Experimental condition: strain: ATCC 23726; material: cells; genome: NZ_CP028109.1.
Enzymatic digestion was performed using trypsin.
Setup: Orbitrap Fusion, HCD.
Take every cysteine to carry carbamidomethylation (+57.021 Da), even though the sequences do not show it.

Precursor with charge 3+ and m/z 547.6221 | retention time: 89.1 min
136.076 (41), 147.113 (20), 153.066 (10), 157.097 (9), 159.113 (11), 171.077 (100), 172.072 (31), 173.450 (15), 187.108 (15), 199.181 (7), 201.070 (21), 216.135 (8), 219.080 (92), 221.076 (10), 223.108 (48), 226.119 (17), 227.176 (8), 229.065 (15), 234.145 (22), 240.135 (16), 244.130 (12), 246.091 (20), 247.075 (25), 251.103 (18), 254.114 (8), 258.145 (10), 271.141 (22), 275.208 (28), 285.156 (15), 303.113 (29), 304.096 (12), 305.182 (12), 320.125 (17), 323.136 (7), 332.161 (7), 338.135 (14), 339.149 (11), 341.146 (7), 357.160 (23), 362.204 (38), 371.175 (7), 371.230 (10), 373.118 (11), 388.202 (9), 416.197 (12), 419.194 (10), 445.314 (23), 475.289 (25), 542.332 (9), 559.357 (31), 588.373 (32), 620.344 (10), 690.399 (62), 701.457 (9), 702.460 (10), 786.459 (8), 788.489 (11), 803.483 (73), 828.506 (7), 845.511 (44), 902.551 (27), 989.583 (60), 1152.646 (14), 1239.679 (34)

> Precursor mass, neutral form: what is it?
Take the m/z, subtract 1.00728, multiply what remains by 3, and you get 1639.844 Da.

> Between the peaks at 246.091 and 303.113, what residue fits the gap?
The two peaks differ by 57.022; this matches glycine (G), residue mass 57.021.

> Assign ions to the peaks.
803.48 (y7) | 690.40 (y6) | 989.58 (y9) | 136.08 (imm. Y) | 1239.68 (y11) | 559.36 (y5) | 303.11 (b3) | 275.21 (y2) | 902.55 (y8) | 445.31 (y4) | 271.14 (internal-NGV) | 246.09 (b2) | 147.11 (y1) | 226.12 (internal-GVS-H2O) | 320.13 (internal-SYS-H2O) | 229.07 (b2-NH3) | 285.16 (internal-NGL) | 338.14 (internal-SYS) | 1152.65 (y10) | 244.13 (internal-GVS) | 416.20 (internal-LMNG) | 620.34 (y11²⁺) | 542.33 (y5-NH3) | 786.46 (y7-NH3)

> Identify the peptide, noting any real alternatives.
1. MNGVSYSVLMNGLKK, 99%
Probably mixed in: DMGSILLGASK, 2+, precursor 546.29. Ions: 234.15 (y2) | 247.08 (b2) | 304.10 (b3) | 305.18 (y3) | 362.20 (y4) | 475.29 (y5) | 588.37 (y6) | 701.46 (y7) | 788.49 (y8) | 845.51 (y9)